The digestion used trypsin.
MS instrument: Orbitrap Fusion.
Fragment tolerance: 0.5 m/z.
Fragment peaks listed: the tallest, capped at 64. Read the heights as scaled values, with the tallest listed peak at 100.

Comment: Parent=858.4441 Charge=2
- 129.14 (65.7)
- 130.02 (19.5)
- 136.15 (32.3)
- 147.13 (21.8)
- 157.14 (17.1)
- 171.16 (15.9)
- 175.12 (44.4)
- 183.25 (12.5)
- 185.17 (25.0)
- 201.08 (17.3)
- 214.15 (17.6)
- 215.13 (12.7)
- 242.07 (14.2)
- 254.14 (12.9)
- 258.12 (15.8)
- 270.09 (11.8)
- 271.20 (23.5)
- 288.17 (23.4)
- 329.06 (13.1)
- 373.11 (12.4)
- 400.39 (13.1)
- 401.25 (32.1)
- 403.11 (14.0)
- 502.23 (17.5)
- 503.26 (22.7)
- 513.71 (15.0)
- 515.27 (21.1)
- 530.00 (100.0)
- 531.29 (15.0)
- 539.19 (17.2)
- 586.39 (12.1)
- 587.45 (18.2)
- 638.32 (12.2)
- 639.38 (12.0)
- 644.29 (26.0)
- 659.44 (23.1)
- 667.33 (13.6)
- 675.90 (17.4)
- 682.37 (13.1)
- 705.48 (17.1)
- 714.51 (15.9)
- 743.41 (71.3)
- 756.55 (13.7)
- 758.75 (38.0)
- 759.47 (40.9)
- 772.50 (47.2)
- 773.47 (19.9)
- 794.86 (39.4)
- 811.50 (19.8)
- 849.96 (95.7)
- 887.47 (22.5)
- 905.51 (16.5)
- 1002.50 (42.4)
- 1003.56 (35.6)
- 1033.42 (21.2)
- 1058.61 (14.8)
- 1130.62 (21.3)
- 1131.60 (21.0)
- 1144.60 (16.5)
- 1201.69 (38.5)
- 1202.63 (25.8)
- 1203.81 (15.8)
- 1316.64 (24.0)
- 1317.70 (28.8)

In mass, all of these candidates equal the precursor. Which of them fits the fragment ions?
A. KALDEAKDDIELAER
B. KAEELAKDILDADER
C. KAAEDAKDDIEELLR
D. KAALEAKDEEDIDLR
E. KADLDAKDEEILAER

Which one? C, KAAEDAKDDIEELLR. Per candidate, the matched b and y ions number 4 for A, 4 for B, 19 for C, 9 for D and 4 for E.

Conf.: very high
Identified fragments: y1-H2O+ = 157.14, y1+ = 175.12, b3-NH3+ = 254.14, y2-H2O+ = 270.09, b3+ = 271.20, y2+ = 288.17, y3+ = 401.25, b5+ = 515.27, b6+ = 586.39, y5+ = 659.44, b7+ or y12-H2O++ = 714.51, y13++ = 758.75, y6+ = 772.50, y6+ 13C = 773.47, y14++ = 794.86, y7+ = 887.47, y8+ = 1002.50, y9+ = 1130.62, y10+ = 1201.69, y10+ 13C = 1202.63, y11+ = 1316.64